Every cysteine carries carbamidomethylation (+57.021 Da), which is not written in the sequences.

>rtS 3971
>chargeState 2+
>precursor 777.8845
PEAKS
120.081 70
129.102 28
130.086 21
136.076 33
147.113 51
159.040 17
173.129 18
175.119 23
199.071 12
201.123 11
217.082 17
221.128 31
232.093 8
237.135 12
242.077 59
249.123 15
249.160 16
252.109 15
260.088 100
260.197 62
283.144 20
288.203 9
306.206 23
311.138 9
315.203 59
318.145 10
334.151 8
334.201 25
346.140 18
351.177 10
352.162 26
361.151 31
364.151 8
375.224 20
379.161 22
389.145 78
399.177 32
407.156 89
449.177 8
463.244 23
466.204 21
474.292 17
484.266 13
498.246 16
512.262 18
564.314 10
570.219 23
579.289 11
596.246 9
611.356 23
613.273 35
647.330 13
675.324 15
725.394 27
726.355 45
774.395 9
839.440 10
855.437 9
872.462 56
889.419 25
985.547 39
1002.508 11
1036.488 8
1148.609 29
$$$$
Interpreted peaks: y1 = 147.113, y2 = 260.197, y3 = 375.224, y4 = 474.292, y5 = 611.356, y6 = 725.394, y7 = 872.462, y8 = 985.547, y9 = 1148.609, b1 = 159.040, b2 = 260.088, b3 = 407.156, b4 = 570.219, y1-H2O = 129.102, y1-NH3 = 130.086, y7-NH3 = 855.437, b2-H2O = 242.077, b3-H2O = 389.145, a2 = 232.093, a3 = 379.161, internal-TF-CO = 221.128, internal-HV = 237.135, internal-TF = 249.123, internal-NH = 252.109, internal-FY-CO = 283.144, internal-FY = 311.138, internal-NHV = 351.177, internal-HVD = 352.162, internal-FNH = 399.177, internal-NHVD = 466.204, internal-FNHV = 498.246, internal-IFNH = 512.262, immonium F = 120.081, immonium Y = 136.076
Match: [+43.0058]-DTFYIFNHVDIK
Confidence: 99%
Mods: carbamylation on the N-terminus | Backbone bonds with an ion: 11 of 11 | From protein: Transmembrane 9 superfamily member 2 (TM9SF2, Q99805) | Residues: 204-215 | Measured neutral mass: 1553.754 Da | Order not fixed by the main ion series: none

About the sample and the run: organism=Homo sapiens. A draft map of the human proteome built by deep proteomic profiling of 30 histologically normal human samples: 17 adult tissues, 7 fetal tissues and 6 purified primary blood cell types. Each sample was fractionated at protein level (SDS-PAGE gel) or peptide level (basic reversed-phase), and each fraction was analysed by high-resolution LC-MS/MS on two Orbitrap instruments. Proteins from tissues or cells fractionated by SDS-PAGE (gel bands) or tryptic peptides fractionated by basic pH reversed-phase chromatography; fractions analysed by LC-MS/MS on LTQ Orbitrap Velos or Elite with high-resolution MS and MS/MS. The sample: clinical group: histologically normal; time: adult; material: CD4+ T cells; extract: basic reversed-phase peptide fractionation; method: basic reversed-phase fractionation, LTQ Orbitrap Elite; fraction: 18. Proteolytic enzyme: trypsin. Note that fragmentation was by HCD.